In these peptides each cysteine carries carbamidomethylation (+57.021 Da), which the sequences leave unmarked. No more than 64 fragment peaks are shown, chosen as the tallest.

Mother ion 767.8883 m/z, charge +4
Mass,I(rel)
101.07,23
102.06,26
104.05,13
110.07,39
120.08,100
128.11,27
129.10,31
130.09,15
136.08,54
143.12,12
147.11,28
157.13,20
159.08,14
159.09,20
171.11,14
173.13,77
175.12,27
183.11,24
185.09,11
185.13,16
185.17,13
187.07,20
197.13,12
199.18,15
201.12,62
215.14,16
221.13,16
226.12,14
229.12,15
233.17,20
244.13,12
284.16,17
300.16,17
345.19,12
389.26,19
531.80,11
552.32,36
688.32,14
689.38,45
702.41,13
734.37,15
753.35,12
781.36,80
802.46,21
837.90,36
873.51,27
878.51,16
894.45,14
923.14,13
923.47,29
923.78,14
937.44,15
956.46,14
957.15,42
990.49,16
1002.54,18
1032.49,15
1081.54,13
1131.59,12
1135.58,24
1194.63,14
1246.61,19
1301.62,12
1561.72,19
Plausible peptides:
1. VTTFVNHPQVSALLGEEDEEALHYLTR	very high, 99%
Mods: none
Elemental formula: C136H210N36O45
Intensity explained: 70%
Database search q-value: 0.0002
Annotated peaks:
imm(Q)	101.07
imm(E)	102.06
imm(H)	110.07
imm(F)	120.08
imm(Y)	136.08
int. LG-CO	143.12
int. AL-CO	157.13
int. SA	159.08
int. LG	171.11
a2	173.13
y1	175.12
b2-H2O	183.11
int. AL	185.13
int. GE	187.07
int. LT-H2O	197.13
b2	201.12
int. LT	215.14
int. PQ	226.12
b3-H2O	284.16
int. LGE	300.16
y5 2+	345.19
y3	389.26
y4	552.32
y11 2+	688.32
y5	689.38
y13 2+	781.36
y6	802.46
y14 2+	837.90
y7	873.51
y15 2+	894.45
y24 3+	923.14
y24 3+ M+1	923.47
y26 3+	990.49
y8	1002.54
y9	1131.59
y20 2+	1135.58
y10	1246.61
y13	1561.72

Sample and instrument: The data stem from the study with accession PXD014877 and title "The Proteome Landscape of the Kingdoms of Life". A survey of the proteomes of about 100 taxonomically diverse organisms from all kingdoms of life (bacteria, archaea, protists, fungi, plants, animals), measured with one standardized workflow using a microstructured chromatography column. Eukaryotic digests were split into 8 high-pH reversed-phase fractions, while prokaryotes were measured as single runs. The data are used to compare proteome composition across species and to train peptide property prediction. Cleavage enzyme: trypsin. Tandem mass spectra were obtained on Q Exactive by means of HCD fragmentation.